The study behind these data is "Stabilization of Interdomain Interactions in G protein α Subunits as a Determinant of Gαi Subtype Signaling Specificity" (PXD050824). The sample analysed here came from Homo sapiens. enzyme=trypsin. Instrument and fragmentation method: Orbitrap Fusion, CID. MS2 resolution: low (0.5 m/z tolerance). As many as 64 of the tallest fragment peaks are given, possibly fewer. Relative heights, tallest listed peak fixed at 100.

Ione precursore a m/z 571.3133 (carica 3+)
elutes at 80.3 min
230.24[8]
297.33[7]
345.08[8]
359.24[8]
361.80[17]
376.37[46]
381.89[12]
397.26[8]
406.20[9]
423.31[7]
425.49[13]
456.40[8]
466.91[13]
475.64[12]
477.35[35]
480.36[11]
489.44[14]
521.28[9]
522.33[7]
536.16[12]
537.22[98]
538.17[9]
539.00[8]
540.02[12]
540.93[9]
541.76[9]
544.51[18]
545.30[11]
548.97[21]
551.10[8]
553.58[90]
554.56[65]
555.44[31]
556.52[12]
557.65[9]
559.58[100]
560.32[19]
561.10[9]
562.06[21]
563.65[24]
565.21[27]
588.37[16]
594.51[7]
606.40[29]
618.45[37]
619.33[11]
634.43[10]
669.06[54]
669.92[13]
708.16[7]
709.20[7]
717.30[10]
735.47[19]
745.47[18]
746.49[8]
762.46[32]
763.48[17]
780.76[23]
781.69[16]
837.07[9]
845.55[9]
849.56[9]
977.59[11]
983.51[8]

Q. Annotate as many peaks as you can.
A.
mz,ion
359.24,y1-NH3
376.37,y1
423.31,y5-H2O++
425.49,b5++
477.35,y2
480.36,b6-H2O++
489.44,b6++
521.28,b2
540.02,y7++
553.58,b7++
588.37,y3-H2O
606.40,y3
618.45,b8++
634.43,b3
669.06,b9++
735.47,y4
745.47,b4-NH3
746.49,b4-NH3 isotope
762.46,b4
763.48,b4 isotope
849.56,b5
977.59,b6

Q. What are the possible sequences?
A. {"[TMT6plex]-YQLQSQEETK[TMT6plex]": "99%"}